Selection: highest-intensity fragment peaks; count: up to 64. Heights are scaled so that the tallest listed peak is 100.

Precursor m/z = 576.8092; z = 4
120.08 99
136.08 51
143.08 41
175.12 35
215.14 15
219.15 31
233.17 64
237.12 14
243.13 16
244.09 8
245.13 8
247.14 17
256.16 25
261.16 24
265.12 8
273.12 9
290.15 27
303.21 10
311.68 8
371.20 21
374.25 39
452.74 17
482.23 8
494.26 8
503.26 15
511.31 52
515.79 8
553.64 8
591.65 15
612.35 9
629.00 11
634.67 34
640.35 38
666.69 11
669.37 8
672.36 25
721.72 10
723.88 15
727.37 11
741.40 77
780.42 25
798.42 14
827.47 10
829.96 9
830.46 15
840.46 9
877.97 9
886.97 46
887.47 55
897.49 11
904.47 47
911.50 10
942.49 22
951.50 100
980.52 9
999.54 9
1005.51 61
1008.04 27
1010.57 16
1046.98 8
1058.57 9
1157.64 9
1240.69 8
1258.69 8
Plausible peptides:
#1 [Carbamyl]-VFLENVIRDAVTYTEHAKR	99%
Modifications: carbamylation on the N-terminus; Molecular formula: C102H162N30O31; Monoisotopic mass: 2303.2022 Da; Explained intensity: 83%; Organism: Homo sapiens
Peak assignments: Imm-F (120.08), Imm-Y (136.08), b1 (143.08), y1 (175.12), internal-LE-CO (215.14), internal-FL-CO (233.17), internal-TY-CO (237.12), internal-LE (243.13), internal-EN (244.09), y4²⁺ (256.16), internal-FL (261.16), internal-TY (265.12), b2 (290.15), y2 (303.21), y5-H2O²⁺ (311.68), y6²⁺ (371.20), y3 (374.25), y7²⁺ (452.74), y8-H2O²⁺ (494.26), y8²⁺ (503.26), y4 (511.31), y14³⁺ (553.64), y15³⁺ (591.65), y16³⁺ (634.67), y5 (640.35), y17³⁺ (672.36), y12²⁺ (723.88), b6-H2O (727.37), y6 (741.40), y13²⁺ (780.42), y14²⁺ (829.96), y14²⁺+i (830.46), b7-H2O (840.46), y15-H2O²⁺ (877.97), y15²⁺ (886.97), y15²⁺+i (887.47), y7 (904.47), y16-H2O²⁺ (942.49), y16²⁺ (951.50), y8 (1005.51), y17²⁺ (1008.04)

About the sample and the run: Organism: Homo sapiens. Conditions of this sample: clinical group: histologically normal; time: fetal; material: ovary; extract: basic reversed-phase peptide fractionation; method: basic reversed-phase fractionation, LTQ Orbitrap Elite; fraction: 03. The digest was prepared with trypsin. MS/MS fragmentation: HCD.